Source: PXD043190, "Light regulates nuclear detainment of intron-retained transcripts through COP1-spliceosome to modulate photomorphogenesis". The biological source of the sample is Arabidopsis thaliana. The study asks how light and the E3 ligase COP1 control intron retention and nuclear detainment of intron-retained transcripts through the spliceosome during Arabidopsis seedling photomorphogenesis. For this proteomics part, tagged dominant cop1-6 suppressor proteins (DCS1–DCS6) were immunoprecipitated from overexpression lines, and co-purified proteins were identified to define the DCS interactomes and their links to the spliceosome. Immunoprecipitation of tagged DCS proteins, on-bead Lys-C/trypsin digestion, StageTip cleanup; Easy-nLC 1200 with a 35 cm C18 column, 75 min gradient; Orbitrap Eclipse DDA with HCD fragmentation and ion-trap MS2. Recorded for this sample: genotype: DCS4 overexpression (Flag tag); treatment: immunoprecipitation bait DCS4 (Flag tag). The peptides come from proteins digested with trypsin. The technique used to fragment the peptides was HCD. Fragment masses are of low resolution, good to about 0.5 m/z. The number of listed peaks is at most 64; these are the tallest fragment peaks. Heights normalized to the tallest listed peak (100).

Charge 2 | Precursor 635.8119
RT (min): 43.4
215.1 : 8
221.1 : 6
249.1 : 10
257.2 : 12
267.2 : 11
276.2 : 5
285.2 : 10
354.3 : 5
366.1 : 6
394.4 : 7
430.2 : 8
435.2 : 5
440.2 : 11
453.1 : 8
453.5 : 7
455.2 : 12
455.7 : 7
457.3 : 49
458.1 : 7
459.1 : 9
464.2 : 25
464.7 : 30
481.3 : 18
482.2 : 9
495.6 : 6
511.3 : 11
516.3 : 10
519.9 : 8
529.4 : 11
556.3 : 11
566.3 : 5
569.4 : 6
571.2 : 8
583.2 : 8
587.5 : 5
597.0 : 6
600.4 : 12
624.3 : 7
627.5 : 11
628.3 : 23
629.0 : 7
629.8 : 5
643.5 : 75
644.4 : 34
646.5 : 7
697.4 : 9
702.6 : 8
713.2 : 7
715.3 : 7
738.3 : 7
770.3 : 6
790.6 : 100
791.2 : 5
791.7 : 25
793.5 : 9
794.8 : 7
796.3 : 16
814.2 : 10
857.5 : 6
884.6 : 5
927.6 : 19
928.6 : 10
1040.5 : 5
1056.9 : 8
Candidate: DVEHFSVPQGR
Confidence in the match: 99%
Modifications: none
Intensity explained: 47%
Bonds covered: 6 of 10
Observed mass: 1269.609 Da
Cleavage: one end was not made by the enzyme
Order not shown by the fragments: D1-V2, P8-R11
Ion assignments:
215.1 : 8 = b2
221.1 : 6 = ?
249.1 : 10 = ?
257.2 : 12 = ?
267.2 : 11 = ?
276.2 : 5 = ?
285.2 : 10 = ?
354.3 : 5 = ?
366.1 : 6 = ?
394.4 : 7 = ?
430.2 : 8 = ?
435.2 : 5 = ?
440.2 : 11 = ?
453.1 : 8 = ?
453.5 : 7 = ?
455.2 : 12 = ?
455.7 : 7 = ?
457.3 : 49 = y4
458.1 : 7 = y4 isotope
459.1 : 9 = ?
464.2 : 25 = ?
464.7 : 30 = ?
481.3 : 18 = b4
482.2 : 9 = ?
495.6 : 6 = ?
511.3 : 11 = ?
516.3 : 10 = ?
519.9 : 8 = ?
529.4 : 11 = ?
556.3 : 11 = y5
566.3 : 5 = ?
569.4 : 6 = ?
571.2 : 8 = ?
583.2 : 8 = ?
587.5 : 5 = ?
597.0 : 6 = ?
600.4 : 12 = ?
624.3 : 7 = ?
627.5 : 11 = ?
628.3 : 23 = b5
629.0 : 7 = ?
629.8 : 5 = ?
643.5 : 75 = y6
644.4 : 34 = y6 isotope
646.5 : 7 = ?
697.4 : 9 = b6-H2O
702.6 : 8 = ?
713.2 : 7 = ?
715.3 : 7 = b6
738.3 : 7 = ?
770.3 : 6 = ?
790.6 : 100 = y7
791.2 : 5 = ?
791.7 : 25 = ?
793.5 : 9 = ?
794.8 : 7 = ?
796.3 : 16 = b7-H2O
814.2 : 10 = ?
857.5 : 6 = ?
884.6 : 5 = ?
927.6 : 19 = y8
928.6 : 10 = y8 isotope
1040.5 : 5 = ?
1056.9 : 8 = ?